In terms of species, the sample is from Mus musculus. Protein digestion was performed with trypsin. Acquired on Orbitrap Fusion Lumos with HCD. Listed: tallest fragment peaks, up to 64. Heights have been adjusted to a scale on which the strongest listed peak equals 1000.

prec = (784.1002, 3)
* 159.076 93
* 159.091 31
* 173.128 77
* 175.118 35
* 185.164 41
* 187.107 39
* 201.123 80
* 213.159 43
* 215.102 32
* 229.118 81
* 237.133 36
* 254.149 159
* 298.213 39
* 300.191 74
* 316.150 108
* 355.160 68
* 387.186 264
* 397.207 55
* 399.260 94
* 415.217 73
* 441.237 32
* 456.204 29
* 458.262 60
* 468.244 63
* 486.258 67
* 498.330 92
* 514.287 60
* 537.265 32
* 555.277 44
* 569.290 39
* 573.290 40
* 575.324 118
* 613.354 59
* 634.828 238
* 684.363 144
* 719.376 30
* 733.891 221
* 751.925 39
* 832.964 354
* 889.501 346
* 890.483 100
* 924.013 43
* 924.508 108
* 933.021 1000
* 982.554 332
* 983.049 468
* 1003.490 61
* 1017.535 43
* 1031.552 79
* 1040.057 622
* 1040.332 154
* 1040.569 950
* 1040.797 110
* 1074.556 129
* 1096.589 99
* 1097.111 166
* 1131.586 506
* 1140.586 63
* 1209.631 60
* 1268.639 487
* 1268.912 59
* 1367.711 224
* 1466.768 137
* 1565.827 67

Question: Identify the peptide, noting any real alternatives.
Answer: ASIDVSLVVVVHGGGASNISANRK, probability 99%

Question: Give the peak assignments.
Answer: y5 = 575.324 | y8 = 889.501 | y10 = 1017.535 | y11 = 1074.556 | y12 = 1131.586 | y13 = 1268.639 | y13(2+) = 634.828 | y14 = 1367.711 | y14(2+) = 684.363 | y15 = 1466.768 | y15(2+) = 733.891 | y16 = 1565.827 | y17(2+) = 832.964 | y19(2+) = 933.021 | y20(2+) = 982.554 | y21(2+) = 1040.057 | b2 = 159.076 | b4 = 387.186 | b5 = 486.258 | b6 = 573.290 | y19-18(2+) = 924.013 | y19-17(2+) = 924.508 | y21-17(2+) = 1031.552 | b3-18 = 254.149 | b5-18 = 468.244 | b6-18 = 555.277 | a5 = 458.262 | internal-SI-28 = 173.128 | internal-LV-28 = 185.164 | internal-VS = 187.107 | internal-SI = 201.123 | internal-LV = 213.159 | internal-DV = 215.102 | internal-ID = 229.118 | internal-VH = 237.133 | internal-VVV = 298.213 | internal-VSL = 300.191 | internal-SID = 316.150 | internal-VSLV = 399.260 | internal-SIDV = 415.217 | y20(2+) iso1 = 983.049

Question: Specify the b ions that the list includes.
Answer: b2, b4, b5 and b6.